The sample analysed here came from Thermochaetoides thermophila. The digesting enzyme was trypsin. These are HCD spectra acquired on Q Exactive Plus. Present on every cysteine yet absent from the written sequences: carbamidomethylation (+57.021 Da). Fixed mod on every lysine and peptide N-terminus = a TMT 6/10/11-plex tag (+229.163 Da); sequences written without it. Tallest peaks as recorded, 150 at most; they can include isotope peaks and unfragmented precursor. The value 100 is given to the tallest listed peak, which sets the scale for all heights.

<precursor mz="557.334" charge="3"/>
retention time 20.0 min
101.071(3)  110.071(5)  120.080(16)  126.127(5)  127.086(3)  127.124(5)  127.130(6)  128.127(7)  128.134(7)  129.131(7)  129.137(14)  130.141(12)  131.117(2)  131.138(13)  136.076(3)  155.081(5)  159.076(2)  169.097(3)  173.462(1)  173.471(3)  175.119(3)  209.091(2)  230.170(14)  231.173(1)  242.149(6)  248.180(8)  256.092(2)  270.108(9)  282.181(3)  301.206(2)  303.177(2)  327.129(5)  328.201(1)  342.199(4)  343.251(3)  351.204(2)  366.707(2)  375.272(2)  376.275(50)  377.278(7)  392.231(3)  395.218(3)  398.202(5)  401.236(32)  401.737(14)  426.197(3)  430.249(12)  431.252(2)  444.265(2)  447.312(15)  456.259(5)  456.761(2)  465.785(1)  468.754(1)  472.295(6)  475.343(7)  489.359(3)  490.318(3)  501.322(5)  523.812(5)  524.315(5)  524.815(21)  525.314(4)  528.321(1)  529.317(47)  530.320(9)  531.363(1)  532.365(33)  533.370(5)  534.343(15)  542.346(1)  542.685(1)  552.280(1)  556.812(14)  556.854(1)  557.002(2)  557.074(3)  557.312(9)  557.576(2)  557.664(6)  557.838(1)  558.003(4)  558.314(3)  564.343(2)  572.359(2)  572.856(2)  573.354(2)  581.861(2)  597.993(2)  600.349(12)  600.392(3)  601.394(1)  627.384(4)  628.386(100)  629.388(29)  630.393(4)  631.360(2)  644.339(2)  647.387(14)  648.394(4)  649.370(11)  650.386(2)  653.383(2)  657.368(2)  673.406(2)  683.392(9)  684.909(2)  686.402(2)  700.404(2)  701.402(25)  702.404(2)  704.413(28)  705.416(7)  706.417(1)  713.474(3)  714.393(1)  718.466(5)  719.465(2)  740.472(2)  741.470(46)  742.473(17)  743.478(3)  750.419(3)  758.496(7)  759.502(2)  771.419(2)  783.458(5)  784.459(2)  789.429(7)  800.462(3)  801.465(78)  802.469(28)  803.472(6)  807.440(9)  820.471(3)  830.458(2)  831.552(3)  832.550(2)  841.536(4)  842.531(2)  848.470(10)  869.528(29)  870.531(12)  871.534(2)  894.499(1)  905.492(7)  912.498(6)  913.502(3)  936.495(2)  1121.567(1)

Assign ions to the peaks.
376.28 y1, 475.34 y2, 532.37 y3, 647.39 y4, 704.41 y5, 801.47 y6, 401.24 y6++, 301.21 b1, 430.25 b2, 529.32 b3, 628.39 b4, 741.47 b5, 869.53 b6, 686.40 y5-H2O, 783.46 y6-H2O, 392.23 y6-H2O++, 912.50 y7-NH3, 456.26 y7-H2O++, 501.32 a3, 600.39 a4, 713.47 a5, 841.54 a6, 127.09 int(PG-CO), 155.08 int(PG), 242.15 int(LQ), 270.11 int(PGD), 327.13 int(PGDG), 426.20 int(PGDGV), 101.07 imm(Q), 230.17 intact tag, 126.13 reporter ion, 127.12 reporter ion, 127.13 reporter ion, 128.13 reporter ion, 128.13 reporter ion, 129.13 reporter ion, 129.14 reporter ion, 130.14 reporter ion, 131.14 reporter ion, 231.17 intact tag isotope, 377.28 y1 isotope, 401.74 y6++ isotope, 431.25 b2 isotope, 456.76 y7-H2O++ isotope, 530.32 b3 isotope, 533.37 y3 isotope, 601.39 a4 isotope, 629.39 b4 isotope, 630.39 b4 2nd isotope, 648.39 y4 isotope, 705.42 y5 isotope, 706.42 y5 2nd isotope, 742.47 b5 isotope, 743.48 b5 2nd isotope, 784.46 y6-H2O isotope, 802.47 y6 isotope, 803.47 y6 2nd isotope, 870.53 b6 isotope, 871.53 b6 2nd isotope, 913.50 y7-NH3 isotope

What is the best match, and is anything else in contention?
AEVVLQPGDGVK, 0.99

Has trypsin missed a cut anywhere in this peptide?
No.

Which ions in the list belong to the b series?
b1, b2, b3, b4, b5 and b6.

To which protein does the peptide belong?
Uncharacterized protein (CTHT_0057700, G0SCL9, Chaetomium thermophilum), residues 518 to 529.

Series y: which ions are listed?
y1, y2, y3, y4, y5 and y6.